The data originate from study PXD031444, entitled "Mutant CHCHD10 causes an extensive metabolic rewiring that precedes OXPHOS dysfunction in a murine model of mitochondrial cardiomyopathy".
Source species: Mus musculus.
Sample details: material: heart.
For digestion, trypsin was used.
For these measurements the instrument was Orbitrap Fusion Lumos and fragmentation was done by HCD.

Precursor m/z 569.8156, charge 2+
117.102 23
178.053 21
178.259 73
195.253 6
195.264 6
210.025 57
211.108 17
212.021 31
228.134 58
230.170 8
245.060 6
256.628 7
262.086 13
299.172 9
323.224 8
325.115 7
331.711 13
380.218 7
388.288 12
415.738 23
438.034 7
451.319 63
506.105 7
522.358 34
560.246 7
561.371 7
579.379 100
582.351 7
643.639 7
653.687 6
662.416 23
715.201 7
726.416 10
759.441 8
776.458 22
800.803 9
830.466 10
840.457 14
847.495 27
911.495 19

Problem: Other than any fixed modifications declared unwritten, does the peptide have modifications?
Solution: Yes, the following: oxidation on M5 and a TMTpro tag on K8.

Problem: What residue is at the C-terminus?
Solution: The residue is lysine (K).

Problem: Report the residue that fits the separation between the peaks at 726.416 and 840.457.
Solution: Difference 114.041, in line with asparagine (N) (residue mass 114.043).

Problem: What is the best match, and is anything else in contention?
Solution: VQANM[Oxidation]GAK[TMTpro] (prob. 99%)

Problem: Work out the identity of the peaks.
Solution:
211.108,b2-NH3+
228.134,b2+
262.086,internal NM[Oxidation]
299.172,b3+
451.319,y1+
522.358,y2+
560.246,b5+
561.371,y3-H2O+
579.379,y3+
662.416,y4-CH4SO+
726.416,y4+
776.458,y5-CH4SO+
840.457,y5+
847.495,y6-CH4SO+
911.495,y6+

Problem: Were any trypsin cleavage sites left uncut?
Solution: No.

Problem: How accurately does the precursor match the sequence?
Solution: The m/z calculates to 569.8141, so the error is +2.6 ppm.

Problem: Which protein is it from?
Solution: Methylmalonate-semialdehyde/malonate-semialdehyde dehydrogenase [acylating], mitochondrial (Aldh6a1, Q9EQ20), residues 280 to 287.